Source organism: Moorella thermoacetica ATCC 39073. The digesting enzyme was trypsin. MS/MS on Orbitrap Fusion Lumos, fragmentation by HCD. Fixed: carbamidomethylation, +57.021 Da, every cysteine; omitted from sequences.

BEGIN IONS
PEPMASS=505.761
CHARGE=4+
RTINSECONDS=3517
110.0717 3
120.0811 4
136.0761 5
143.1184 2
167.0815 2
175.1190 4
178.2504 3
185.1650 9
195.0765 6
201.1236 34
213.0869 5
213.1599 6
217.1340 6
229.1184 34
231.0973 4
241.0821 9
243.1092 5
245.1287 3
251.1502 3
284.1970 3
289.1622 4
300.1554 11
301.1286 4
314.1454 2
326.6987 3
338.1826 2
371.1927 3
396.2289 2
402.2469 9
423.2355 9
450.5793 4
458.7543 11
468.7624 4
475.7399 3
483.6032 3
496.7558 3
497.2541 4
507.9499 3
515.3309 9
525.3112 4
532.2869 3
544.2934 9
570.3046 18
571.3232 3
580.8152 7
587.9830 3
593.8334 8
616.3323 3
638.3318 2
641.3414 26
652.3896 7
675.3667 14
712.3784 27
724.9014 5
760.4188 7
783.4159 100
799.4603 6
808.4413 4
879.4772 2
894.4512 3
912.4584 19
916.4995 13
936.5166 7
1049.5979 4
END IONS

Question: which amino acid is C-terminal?
R, that is, arginine.

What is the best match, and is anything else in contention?
1. EEGGQAVYHLHFHLLGGR: 99%

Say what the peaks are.
110.0717,imm H
120.0811,imm F
136.0761,imm Y
175.1190,y1
231.0973,a2
241.0821,b2-H2O
243.1092,internal GGQ
284.1970,internal LLG
289.1622,y3
314.1454,internal GGQA
326.6987,y6²⁺
396.2289,y10³⁺
402.2469,y4
450.5793,y11³⁺
468.7624,y8²⁺
483.6032,y12³⁺
515.3309,y5
587.9830,y16³⁺
593.8334,y10²⁺
652.3896,y6
675.3667,y11²⁺
724.9014,y12²⁺
760.4188,y13²⁺
799.4603,y7
936.5166,y8
1049.5979,y9
Looks chimeric with: VEAAAFFTR [z=2] - b2 229.1184, b3 300.1554, b4 371.1927, y3 423.2355, y4 570.3046, y5 641.3414, y6 712.3784, y7 783.4159, y8 912.4584